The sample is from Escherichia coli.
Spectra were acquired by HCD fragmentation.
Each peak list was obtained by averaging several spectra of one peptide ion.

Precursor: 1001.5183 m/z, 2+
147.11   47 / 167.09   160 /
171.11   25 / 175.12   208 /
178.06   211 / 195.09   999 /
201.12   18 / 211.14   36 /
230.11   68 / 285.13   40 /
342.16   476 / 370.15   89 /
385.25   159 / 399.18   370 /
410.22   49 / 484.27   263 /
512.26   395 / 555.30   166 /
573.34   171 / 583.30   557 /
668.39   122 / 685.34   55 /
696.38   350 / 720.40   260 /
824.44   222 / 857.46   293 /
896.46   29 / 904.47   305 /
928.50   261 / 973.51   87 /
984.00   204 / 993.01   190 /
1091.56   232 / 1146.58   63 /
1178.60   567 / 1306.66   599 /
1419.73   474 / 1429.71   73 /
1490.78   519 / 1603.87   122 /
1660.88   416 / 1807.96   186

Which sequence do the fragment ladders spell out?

The precursor, m/z 1001.5183 with charge state 2+, has neutral mass 2001.022 Da.

y series (read from the C-terminus; start 19.018, water plus a proton):
y1 175.12: +156.10 = R
y3 385.25: +210.13 = maybe L/I + P; order not shown
y5 573.34: +188.09 = maybe S + T; order not shown
y6 720.40: +147.06 = F
y7 857.46: +137.06 = H
y8 928.50: +71.04 = A
y9 1091.56: +163.06 = Y
y10 1178.60: +87.04 = S
y11 1306.66: +128.06 = Q
y12 1419.73: +113.07 = L/I
y13 1490.78: +71.05 = A
y14 1603.87: +113.09 = L/I
y15 1660.88: +57.01 = G
y16 1807.96: +147.08 = F
MH+ exceeds the last y ion by 194.07, corresponding to maybe G + H; order not shown

b ions in order from the N-terminus, measured from a proton (1.007):
b2 195.09: +194.08 = maybe G + H; order not shown
b3 342.16: +147.07 = F
b4 399.18: +57.02 = G
b5 512.26: +113.08 = L/I
b6 583.30: +71.04 = A
b7 696.38: +113.08 = L/I
b8 824.44: +128.06 = Q
b 1429.71: +605.27 = residues left unassigned

Combined: [gap 194.08]FGLALQSYAHF[gap 188.09][gap 210.13]R. These steps give only the mass of each gap. L stands for leucine or isoleucine, which have the same mass.

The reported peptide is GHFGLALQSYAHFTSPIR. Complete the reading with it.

Gap 194.08 -> GH (194.080)
Gap 188.09 -> TS (188.080)
Gap 210.13 -> PI (210.137)
Peptide mass: 2001.022 Da (calculated).

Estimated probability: 99%
Peaks accounted for: y1 at 175.12, y3 at 385.25, y5 at 573.34, y6 at 720.40, y7 at 857.46, y8 at 928.50, y9 at 1091.56, y10 at 1178.60, y11 at 1306.66, y12 at 1419.73, y13 at 1490.78, y14 at 1603.87, y15 at 1660.88, y16 at 1807.96, y16++ at 904.47, b2 at 195.09, b3 at 342.16, b4 at 399.18, b5 at 512.26, b6 at 583.30, b7 at 696.38, b8 at 824.44, b13 at 1429.71, a2 at 167.09, a5 at 484.27, a6 at 555.30, a7 at 668.39, prec-NH3++ at 993.01, int. GL at 171.11, int. PI at 211.14, int. HF at 285.13